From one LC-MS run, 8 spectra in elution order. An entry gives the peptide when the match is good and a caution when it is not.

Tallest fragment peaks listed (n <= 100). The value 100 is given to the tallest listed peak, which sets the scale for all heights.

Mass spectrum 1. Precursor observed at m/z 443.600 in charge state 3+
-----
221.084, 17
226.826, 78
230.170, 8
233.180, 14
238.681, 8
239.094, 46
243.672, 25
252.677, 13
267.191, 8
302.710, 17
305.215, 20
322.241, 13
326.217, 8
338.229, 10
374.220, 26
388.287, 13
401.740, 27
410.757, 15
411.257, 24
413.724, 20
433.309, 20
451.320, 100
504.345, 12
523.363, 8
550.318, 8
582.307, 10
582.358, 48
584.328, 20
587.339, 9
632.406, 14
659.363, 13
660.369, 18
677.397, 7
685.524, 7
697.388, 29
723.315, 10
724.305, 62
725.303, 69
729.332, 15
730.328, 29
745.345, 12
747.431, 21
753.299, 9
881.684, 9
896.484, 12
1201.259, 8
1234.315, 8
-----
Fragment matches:
451.320,y1+ +K[TMTpro]
582.358,y2+ +M
697.388,y3+ +D
896.484,y6+ +AGA
433.309,b1+ +[TMTpro]-K
504.345,b2+ +A
252.677,b2++
632.406,b4+ +GA
747.431,b5+ +D
374.220,b5++
243.672,b2-H2O++
305.215,intact tag
Likeliest peptide: [TMTpro]-KAGADMK[TMTpro]
Match confidence: 0.50
Alternative assignments: K[TMTpro]AGADMK[TMTpro] - 0.30

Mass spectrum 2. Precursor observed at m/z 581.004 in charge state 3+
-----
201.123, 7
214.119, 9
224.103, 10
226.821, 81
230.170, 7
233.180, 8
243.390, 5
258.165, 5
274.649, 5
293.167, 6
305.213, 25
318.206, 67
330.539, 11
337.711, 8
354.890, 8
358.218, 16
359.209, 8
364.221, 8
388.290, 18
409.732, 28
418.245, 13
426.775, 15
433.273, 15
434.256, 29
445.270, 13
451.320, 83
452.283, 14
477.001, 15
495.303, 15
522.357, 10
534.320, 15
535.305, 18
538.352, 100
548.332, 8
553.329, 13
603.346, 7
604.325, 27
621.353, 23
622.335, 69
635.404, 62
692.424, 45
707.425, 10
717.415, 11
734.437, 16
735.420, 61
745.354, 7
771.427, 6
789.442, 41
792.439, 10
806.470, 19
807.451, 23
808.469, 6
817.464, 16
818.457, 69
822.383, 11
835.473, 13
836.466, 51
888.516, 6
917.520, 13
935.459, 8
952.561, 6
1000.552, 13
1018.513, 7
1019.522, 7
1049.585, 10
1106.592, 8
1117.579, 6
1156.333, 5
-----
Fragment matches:
451.320,y1+ +K[TMTpro]
538.352,y2+ +S
635.404,y3+ +P
318.206,y3++
692.424,y4+ +G
807.451,y5+ +N[Deamidated]
433.273,b1+ +[TMTpro]-Q
534.320,b2+ +T
621.353,b3+ +S
734.437,b4+ +L
1049.585,b7+ +TVN[Deamidated]
1106.592,b8+ +G
337.711,y4-H2O++
789.442,y5-H2O+
888.516,y6-H2O+
603.346,b3-H2O+
604.325,b3-NH3+
717.415,b4-NH3+
817.464,b5-H2O+
818.457,b5-NH3+
917.520,b6-NH3+
201.123,SL internal
305.213,intact tag
Likeliest peptide: [TMTpro]-QTSLTVN[Deamidated]GPSK[TMTpro]
Match confidence: 0.45
Alternative assignments: [TMTpro]-Q[Deamidated]TSLTVNGPSK[TMTpro] - 0.45

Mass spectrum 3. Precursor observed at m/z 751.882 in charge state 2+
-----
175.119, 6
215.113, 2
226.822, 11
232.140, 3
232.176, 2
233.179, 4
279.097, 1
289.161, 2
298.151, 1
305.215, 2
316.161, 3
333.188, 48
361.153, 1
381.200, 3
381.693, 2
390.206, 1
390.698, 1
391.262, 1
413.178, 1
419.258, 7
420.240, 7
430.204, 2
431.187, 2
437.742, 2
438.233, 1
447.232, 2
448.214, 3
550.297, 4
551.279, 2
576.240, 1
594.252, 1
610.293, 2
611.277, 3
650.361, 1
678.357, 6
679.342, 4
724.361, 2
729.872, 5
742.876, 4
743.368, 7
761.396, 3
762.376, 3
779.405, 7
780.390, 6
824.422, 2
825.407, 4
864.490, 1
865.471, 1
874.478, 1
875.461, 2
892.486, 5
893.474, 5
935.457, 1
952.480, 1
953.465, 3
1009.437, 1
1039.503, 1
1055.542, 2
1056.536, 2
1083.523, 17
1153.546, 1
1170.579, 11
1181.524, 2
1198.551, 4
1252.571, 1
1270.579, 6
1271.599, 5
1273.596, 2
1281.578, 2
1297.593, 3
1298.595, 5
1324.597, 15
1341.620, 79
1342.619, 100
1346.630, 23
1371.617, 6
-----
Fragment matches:
175.119,y1+ +R
232.140,y2+ +G
333.188,y3+ +T
448.214,y4+ +N[Deamidated]
611.277,y5+ +Y
724.361,y6+ +L
825.407,y7+ +T
953.465,y8+ +Q
419.258,b1+ +[TMTpro]-N
550.297,b2+ +M
678.357,b3+ +Q
779.405,b4+ +T
892.486,b5+ +L
1055.542,b6+ +Y
1170.579,b7+ +N[Deamidated]
215.113,y2-NH3+
316.161,y3-NH3+
430.204,y4-H2O+
431.187,y4-NH3+
594.252,y5-NH3+
935.457,y8-H2O+
761.396,b4-H2O+
762.376,b4-NH3+
874.478,b5-H2O+
875.461,b5-NH3+
1153.546,b7-NH3+
391.262,a1+
650.361,a3+
864.490,a5+
742.876,parent-H2O++
743.368,parent-NH3++
361.153,MQT internal
305.215,intact tag
Likeliest peptide: [TMTpro]-NMQTLYN[Deamidated]TGR
Match confidence: 0.99

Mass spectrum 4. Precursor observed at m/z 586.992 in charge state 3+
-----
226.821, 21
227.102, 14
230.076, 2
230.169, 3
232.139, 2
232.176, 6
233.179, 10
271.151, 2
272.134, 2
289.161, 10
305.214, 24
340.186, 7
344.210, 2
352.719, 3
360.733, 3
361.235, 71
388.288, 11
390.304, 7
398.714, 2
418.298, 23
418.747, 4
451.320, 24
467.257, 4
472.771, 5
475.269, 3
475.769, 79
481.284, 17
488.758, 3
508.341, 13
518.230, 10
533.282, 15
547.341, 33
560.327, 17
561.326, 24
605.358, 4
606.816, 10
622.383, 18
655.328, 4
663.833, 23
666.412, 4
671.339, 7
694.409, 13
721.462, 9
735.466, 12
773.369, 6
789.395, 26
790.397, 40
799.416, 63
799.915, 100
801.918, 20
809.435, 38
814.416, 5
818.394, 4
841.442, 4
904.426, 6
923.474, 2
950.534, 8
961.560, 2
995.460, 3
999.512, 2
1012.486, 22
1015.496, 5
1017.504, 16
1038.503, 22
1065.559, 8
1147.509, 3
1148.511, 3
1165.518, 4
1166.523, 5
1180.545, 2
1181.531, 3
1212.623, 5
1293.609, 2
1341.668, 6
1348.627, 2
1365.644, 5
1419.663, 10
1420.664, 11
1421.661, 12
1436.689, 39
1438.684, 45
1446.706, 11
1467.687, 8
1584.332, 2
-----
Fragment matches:
451.320,y1+ +K[TMTpro]
721.462,y3+ +NR
361.235,y3++
418.747,y4++ +D
950.534,y5+ +N
475.769,y5++
1065.559,y6+ +N[Deamidated]
533.282,y6++
1212.623,y7+ +F
606.816,y7++
1341.668,y8+ +E
671.339,y8++
418.298,b1+ +[TMTpro]-L
547.341,b2+ +E
694.409,b3+ +F
809.435,b4+ +N[Deamidated]
923.474,b5+ +N
1038.503,b6+ +D
352.719,y3-NH3++
467.257,y5-NH3++
390.304,a1+
666.412,a3+
305.214,intact tag
Likeliest peptide: [TMTpro]-LEFN[Deamidated]NDNRK[TMTpro]
Match confidence: 0.99

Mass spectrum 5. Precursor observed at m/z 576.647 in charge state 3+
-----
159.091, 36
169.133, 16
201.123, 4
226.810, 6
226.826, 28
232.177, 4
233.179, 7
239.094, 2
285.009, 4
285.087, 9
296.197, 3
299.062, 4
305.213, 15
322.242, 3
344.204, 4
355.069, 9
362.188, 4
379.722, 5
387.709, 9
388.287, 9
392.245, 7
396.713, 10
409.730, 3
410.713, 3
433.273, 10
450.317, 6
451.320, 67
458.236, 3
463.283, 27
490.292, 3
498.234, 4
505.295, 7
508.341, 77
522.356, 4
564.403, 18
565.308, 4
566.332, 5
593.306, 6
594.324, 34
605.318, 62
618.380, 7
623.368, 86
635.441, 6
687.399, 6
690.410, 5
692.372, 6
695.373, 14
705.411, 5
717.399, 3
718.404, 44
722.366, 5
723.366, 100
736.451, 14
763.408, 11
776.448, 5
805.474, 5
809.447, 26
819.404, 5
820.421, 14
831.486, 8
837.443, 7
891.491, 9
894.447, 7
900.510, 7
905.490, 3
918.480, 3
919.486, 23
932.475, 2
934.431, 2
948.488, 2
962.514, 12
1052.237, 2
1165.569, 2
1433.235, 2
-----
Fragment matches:
451.320,y1+ +K[TMTpro]
508.341,y2+ +G
623.368,y3+ +N[Deamidated]
809.447,y4+ +W
392.245,b1+ +[TMTpro]-S
463.283,b2+ +A
594.324,b3+ +M
723.366,b4+ +E
820.421,b5+ +P
919.486,b6+ +V
396.713,y4-NH3++
891.491,y5-NH3+
566.332,a3+
695.373,a4+
498.234,PVWN[Deamidated] internal
159.091,imm. W
305.213,intact tag
Likeliest peptide: [TMTpro]-SAMEPVWN[Deamidated]GK[TMTpro]
Match confidence: 0.90

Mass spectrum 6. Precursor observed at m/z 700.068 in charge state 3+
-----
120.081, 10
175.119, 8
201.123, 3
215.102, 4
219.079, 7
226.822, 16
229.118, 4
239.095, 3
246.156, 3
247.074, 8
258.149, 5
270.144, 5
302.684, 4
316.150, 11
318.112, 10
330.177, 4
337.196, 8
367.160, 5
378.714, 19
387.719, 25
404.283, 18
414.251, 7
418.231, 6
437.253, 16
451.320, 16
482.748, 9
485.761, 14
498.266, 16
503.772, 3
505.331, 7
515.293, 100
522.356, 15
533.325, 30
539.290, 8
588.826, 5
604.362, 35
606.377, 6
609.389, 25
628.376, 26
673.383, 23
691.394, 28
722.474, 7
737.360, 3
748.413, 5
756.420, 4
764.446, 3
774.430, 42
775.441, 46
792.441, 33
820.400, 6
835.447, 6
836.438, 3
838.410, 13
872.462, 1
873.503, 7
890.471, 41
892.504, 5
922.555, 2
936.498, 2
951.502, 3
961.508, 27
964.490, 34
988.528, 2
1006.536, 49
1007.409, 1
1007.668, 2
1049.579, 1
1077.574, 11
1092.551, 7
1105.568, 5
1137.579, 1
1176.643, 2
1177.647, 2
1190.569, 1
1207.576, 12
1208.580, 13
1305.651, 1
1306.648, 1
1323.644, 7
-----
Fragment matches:
451.320,y1+ +K[TMTpro]
522.356,y2+ +A
609.389,y3+ +S
722.474,y4+ +L
922.555,y6+ +EA
505.331,b2+ +[TMTpro]-SL
606.377,b3+ +T
835.447,b5+ +ND
964.490,b6+ +Q[Deamidated]
1077.574,b7+ +I
1176.643,b8+ +V
936.498,a6+
1049.579,a7+
Likeliest peptide: [TMTpro]-SLTNDQ[Deamidated]IVEALSAK[TMTpro]
Match confidence: 0.85

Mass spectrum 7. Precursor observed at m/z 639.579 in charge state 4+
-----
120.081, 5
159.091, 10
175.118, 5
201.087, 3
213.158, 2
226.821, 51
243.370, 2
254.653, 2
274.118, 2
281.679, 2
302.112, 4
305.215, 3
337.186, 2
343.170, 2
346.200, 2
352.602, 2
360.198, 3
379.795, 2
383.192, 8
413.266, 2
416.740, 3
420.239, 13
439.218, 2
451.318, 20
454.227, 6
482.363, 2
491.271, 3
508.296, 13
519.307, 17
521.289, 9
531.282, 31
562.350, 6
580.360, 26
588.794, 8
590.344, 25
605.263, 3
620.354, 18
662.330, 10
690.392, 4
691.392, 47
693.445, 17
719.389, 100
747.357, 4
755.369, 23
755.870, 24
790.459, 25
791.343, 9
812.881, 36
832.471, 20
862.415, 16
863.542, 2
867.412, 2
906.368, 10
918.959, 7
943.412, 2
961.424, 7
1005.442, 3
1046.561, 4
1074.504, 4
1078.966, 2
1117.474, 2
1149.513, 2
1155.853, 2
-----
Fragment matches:
175.118,y1+ +R
508.296,y4+ +PHV
254.653,y4++
360.198,y6++ +PN
531.282,y9++ +ARD
588.794,y10++ +D
662.330,y11++ +F
755.369,y12++ +W
812.881,y13++ +D
862.415,y14++ +V
420.239,b1+ +[TMTpro]-D
519.307,b2+ +V
590.344,b3+ +A
719.389,b4+ +E
832.471,b5+ +L
1046.561,b7+ +VD
918.959,b13++
491.271,y4-NH3+
562.350,a3+
691.392,a4+
201.087,AE internal
213.158,LV internal
274.118,DW-CO internal
302.112,DW internal
343.170,DAR internal
120.081,imm. F
159.091,imm. W
305.215,intact tag
755.870,y12++ isotope
Likeliest peptide: [TMTpro]-DVAELVDWFDARDPNPHVR
Match confidence: 0.99

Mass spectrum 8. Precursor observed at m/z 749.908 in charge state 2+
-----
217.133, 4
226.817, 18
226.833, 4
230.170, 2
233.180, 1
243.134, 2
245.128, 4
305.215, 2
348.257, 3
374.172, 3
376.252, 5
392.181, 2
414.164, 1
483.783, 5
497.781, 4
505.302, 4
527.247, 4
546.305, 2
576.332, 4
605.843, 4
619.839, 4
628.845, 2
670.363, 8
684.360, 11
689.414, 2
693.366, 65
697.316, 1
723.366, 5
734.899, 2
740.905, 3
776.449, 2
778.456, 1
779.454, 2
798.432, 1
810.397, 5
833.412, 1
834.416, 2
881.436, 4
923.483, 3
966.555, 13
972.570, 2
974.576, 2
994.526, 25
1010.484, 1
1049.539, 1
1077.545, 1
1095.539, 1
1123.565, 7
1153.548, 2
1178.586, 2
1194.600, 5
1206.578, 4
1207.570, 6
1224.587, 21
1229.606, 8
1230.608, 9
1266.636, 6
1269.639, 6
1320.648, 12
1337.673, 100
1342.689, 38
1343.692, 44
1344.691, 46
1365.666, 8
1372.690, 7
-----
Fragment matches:
527.247,y4+
723.366,y6+ +PV
810.397,y7+ +S
923.483,y8+ +I
994.526,y9+ +A
1123.565,y10+ +E
376.252,b1+ +[TMTpro]-A
576.332,b3+ +EA
689.414,b4+ +I
776.449,b5+ +S
972.570,b7+ +PV
348.257,a1+
740.905,parent-H2O++
305.215,intact tag
Likeliest peptide: [TMTpro]-AEAISPVPFEI, carrying a sodium ion in place of a proton (+21.982 Da) at an undetermined site
Match confidence: 0.40

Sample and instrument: Cleavage enzyme: trypsin. For these measurements the instrument was Orbitrap Fusion Lumos.